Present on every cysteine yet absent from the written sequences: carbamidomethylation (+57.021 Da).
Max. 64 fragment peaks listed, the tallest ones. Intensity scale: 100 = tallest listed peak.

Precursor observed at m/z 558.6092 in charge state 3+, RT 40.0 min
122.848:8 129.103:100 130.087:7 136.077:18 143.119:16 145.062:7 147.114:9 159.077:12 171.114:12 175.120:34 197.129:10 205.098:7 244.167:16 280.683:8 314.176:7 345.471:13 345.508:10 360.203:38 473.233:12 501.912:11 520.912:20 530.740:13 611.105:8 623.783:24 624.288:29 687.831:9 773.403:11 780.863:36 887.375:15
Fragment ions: 175.120 -> y1; 360.203 -> y3; 473.233 -> y8 2+; 530.740 -> y9 2+; 623.783 -> y10 2+; 687.831 -> y11 2+; 780.863 -> y13 2+; 520.912 -> y13 3+; 171.114 -> b2; 143.119 -> a2; 624.288 -> y10 2+ iso1
Proposed peptide: IGEKWDRQGEDGQR
Conf.: near certain
Modifications: none
Molecular formula: C69H108N24O25
Theoretical neutral mass: 1672.7917 Da
Precursor mass error: +8.4 ppm
Intensity explained: 47%
Bond coverage: 8 of 13
From protein: Fibronectin (Fn1, Q3UGY5)
Location: 2259-2272
Observed mass: 1672.806 Da
Order taken from the database: R7-D11, G12-Q13

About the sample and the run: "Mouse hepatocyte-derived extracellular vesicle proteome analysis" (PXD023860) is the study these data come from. Taxon: Mus musculus. Conditions of this sample: strain: AML12; material: extracellular vesicles from hepatocyte conditioned medium; genotype: wild type; medium: serum-free medium; time: 48 h conditioning; extract: ultracentrifugation EV pellet. Digestion: trypsin. The mass spectrometer used for acquisition was Q Exactive.